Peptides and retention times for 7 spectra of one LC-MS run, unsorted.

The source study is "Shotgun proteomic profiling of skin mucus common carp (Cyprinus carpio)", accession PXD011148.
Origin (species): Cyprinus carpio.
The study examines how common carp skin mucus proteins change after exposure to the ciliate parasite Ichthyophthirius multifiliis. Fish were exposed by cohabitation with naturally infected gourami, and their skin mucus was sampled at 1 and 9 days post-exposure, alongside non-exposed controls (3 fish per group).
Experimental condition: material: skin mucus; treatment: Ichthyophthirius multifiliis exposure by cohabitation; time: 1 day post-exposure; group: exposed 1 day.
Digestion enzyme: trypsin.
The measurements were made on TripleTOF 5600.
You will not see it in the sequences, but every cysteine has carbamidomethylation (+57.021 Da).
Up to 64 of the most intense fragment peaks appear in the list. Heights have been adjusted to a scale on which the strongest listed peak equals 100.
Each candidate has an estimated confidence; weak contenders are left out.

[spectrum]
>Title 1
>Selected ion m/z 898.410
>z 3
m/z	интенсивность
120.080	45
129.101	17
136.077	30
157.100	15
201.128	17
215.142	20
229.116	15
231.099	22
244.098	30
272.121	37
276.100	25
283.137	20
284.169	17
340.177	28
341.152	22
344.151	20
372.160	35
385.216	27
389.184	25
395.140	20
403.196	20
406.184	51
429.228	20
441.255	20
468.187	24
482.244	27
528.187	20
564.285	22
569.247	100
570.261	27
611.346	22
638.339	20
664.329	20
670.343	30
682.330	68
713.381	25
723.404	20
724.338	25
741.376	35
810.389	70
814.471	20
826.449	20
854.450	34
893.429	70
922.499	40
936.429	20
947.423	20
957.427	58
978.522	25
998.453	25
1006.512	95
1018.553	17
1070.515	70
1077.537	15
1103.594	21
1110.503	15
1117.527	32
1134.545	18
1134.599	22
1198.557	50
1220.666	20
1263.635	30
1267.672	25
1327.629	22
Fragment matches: 406.184 y3 +CAR | 569.247 y4 +Y | 682.330 y5 +L | 810.389 y6 +Q | 957.427 y7 +M(ox) | 1070.515 y8 +L | 1198.557 y9 +Q | 1327.629 y10 +E | 157.100 b2 +GV | 272.121 b3 +D | 741.376 b7 | 854.450 b8 +L | 893.429 y7-CH4SO | 1006.512 y8-CH4SO | 724.338 b7-NH3 | 129.101 a2 | 713.381 a7 | 389.184 int. QLM(ox) | 136.077 immonium Y
Proposed peptide: GVDLDQLLDM(ox)SYEQLM(ox)QLYCAR (99%)
tR = 125.3 min

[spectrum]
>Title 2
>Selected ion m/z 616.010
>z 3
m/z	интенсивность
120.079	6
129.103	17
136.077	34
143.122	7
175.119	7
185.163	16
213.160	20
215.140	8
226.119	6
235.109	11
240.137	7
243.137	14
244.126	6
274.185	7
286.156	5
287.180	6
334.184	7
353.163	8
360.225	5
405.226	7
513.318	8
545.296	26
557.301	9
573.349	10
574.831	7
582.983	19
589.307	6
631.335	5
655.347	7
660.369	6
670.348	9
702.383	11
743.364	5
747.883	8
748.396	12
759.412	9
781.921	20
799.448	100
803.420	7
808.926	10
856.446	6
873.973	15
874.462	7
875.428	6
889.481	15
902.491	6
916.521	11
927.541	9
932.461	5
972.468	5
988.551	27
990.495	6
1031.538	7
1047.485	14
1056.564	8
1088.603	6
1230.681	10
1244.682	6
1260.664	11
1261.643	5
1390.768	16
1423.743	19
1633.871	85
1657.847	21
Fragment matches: 175.119 y1 +R | 573.349 y4 +ELR | 287.180 y4(2+) | 759.412 y6 +AD | 574.831 y9(2+) +YIL | 1390.768 y11 +KN | 781.921 y13(2+) +GD | 1633.871 y14 +A | 545.296 y14(3+) | 873.973 y15(2+) +L | 213.160 b2 +VL | 1244.682 y10-H2O | 808.926 y14-NH3(2+) | 185.163 a2 | 136.077 immonium Y
Proposed peptide: VLAGDKNYILADELRR (99%)
tR = 41.6 min

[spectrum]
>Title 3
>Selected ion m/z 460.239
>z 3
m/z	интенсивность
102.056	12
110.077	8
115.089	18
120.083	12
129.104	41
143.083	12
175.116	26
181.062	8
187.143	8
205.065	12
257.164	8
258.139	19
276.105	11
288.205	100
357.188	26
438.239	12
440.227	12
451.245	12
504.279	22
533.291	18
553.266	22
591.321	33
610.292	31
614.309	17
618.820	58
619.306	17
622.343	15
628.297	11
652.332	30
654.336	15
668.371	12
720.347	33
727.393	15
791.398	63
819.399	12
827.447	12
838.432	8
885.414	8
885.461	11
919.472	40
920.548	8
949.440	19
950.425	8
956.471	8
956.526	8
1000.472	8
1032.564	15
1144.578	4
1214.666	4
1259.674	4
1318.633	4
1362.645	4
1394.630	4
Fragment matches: 175.116 y1 +R | 288.205 y2 +I | 504.279 y4 +TD | 591.321 y5 +S | 720.347 y6 +E | 791.398 y7 +A | 919.472 y8 +K | 1032.564 y9 +L | 618.820 y11(2+) +GM(ox) | 654.336 y12(2+) +A | 143.083 b2 +AA | 451.245 y8-H2O(2+) | 610.292 y11-NH3(2+) | 115.089 a2 | 205.065 int. GM(ox) | 102.056 immonium E
Proposed peptide: AAGM(ox)LKAESTDIR (99%)
tR = 14.0 min

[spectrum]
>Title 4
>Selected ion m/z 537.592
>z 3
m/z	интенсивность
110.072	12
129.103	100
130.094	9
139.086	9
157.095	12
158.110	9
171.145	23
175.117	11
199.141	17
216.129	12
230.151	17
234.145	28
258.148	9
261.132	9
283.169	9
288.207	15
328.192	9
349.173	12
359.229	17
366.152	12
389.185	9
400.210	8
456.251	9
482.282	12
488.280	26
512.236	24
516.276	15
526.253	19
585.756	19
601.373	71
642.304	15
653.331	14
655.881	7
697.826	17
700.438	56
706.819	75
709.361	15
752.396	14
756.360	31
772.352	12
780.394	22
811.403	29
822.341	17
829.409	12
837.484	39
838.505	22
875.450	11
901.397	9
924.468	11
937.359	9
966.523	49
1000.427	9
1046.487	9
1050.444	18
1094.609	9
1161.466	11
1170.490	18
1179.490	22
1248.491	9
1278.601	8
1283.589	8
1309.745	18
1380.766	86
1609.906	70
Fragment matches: 234.145 y2 +SK | 349.173 y3 +D | 512.236 y4 +Y | 1170.490 y10 | 585.756 y10(2+) | 1283.589 y11 +I | 642.304 y11(2+) | 706.819 y12(2+) +E | 756.360 y13(2+) +V | 199.141 b2 +VV | 328.192 b3 +E | 129.103 y1-H2O | 697.826 y12-H2O(2+)
Proposed peptide: VVEIDSGRQDYDSK (99%)
tR = 15.6 min

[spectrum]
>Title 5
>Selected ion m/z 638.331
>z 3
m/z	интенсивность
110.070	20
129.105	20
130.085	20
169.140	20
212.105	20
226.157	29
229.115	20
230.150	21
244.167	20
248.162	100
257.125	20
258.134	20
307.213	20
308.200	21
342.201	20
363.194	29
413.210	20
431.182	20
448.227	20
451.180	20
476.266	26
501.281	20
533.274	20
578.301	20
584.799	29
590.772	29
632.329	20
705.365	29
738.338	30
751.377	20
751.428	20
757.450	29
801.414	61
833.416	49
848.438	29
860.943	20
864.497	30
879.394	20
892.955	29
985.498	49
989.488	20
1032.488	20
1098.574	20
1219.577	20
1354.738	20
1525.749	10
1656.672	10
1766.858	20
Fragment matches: 248.162 y2 +TK | 363.194 y3 +D | 476.266 y4 +I | 848.438 y8 | 985.498 y9 +H | 1098.574 y10 +L | 751.377 y13(2+) +M(ox)QQ | 892.955 y16(2+) +PVS | 226.157 b2 +KP | 533.274 b9(2+) | 833.416 b15(2+) | 1766.858 b16 +T | 130.085 y1-NH3 | 230.150 y2-H2O | 307.213 b3-H2O | 308.200 b3-NH3 | 864.497 b8-CH4SO | 632.329 parent-H2O(3+) | 257.125 int. QQ | 342.201 int. IID | 110.070 immonium H
Proposed peptide: KPVSM(ox)QQLHDSGIIDTK (99%)
tR = 18.8 min

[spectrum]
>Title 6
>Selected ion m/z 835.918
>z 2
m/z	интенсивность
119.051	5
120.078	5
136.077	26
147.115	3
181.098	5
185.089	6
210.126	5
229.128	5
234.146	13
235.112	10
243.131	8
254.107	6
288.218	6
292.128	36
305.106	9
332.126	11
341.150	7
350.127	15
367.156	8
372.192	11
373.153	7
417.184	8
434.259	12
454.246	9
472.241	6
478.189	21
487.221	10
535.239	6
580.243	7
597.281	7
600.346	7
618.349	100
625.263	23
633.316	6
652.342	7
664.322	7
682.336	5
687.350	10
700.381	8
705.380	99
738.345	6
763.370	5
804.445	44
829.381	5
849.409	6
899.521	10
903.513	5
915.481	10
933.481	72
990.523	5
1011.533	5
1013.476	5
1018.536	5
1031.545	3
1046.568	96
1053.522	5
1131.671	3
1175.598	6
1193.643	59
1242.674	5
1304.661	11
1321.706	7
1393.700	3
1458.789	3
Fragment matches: 147.115 y1 +K | 234.146 y2 +S | 434.259 y4 +SL | 618.349 y6 +PS | 705.380 y7 +S | 804.445 y8 +V | 933.481 y9 +E | 1046.568 y10 +L | 1193.643 y11 +F | 1321.706 y12 +Q | 478.189 b4 | 625.263 b5 +F | 738.345 b6 +L | 600.346 y6-H2O | 915.481 y9-H2O | 1304.661 y12-NH3 | 652.342 y12-H2O(2+) | 332.126 b3-H2O | 292.128 int. YQ | 472.241 int. PSSLS | 120.078 immonium F | 136.077 immonium Y
Proposed peptide: DAYQFLEVSPSSLSK (99%)
tR = 72.2 min

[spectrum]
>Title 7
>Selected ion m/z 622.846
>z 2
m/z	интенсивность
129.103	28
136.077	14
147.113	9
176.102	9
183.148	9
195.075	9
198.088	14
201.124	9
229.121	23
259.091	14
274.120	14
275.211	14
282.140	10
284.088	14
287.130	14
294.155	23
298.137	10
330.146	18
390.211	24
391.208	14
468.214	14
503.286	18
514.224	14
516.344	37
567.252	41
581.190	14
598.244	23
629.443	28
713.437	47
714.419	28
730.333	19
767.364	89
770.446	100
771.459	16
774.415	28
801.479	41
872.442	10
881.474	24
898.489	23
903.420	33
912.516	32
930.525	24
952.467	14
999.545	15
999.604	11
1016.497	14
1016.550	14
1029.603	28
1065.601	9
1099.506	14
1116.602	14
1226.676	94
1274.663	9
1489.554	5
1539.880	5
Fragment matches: 147.113 y1 +K | 275.211 y2 +K | 516.344 y5 +AGL | 629.443 y6 +I | 801.479 y8 +GD | 930.525 y9 +E | 1029.603 y10 +V | 129.103 y1-H2O | 912.516 y9-H2O | 198.088 b2-H2O | 298.137 b3-NH3 | 598.244 b6-H2O | 952.467 b10-H2O
Proposed peptide: QSVEGDIAGLKK (99%)
Looks chimeric with: VGHGSEPTTTQGPLINTR/3 at m/z 622.32, with 294.155 b3 | 390.211 y3 | 567.252 b6 | 713.437 y6
tR = 19.9 min